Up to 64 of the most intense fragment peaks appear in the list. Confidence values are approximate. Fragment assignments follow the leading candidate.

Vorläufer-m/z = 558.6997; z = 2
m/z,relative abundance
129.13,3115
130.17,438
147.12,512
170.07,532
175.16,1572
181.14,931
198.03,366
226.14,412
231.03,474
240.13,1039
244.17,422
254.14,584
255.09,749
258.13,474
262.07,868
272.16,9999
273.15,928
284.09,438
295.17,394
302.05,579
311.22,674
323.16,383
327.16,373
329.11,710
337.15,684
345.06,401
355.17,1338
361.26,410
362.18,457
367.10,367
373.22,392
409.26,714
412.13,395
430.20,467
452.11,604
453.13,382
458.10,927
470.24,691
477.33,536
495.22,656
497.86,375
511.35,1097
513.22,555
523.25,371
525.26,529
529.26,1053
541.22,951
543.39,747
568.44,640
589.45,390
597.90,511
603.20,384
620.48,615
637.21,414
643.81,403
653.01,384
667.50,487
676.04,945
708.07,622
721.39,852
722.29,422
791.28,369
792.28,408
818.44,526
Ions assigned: 175.16: y1, 272.16: y2, 409.26: y3, 470.24: b3, 541.22: b4, 355.17: b2-H2O, 452.11: b3-H2O, 523.25: b4-H2O, 345.06: a2, 513.22: a4
First choice: Y(+79.97)EPAS(+79.97)HPR (prob. 0.98)
Formula: C42H63N13O19P2
Monoisotopic mass: 1115.3838 Da
Mass error: +0.9 ppm
Order not shown by the fragments: Y1-P3

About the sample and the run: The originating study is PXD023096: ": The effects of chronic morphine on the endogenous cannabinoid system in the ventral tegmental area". Source species: Rattus norvegicus. Conditions of this sample: strain: Sprague Dawley; material: ventral tegmental area tissue; extract: RIPA lysate, SDS-PAGE in-gel trypsin digest. MS instrument: Orbitrap Fusion Lumos. Fragment tolerance: 0.5 m/z.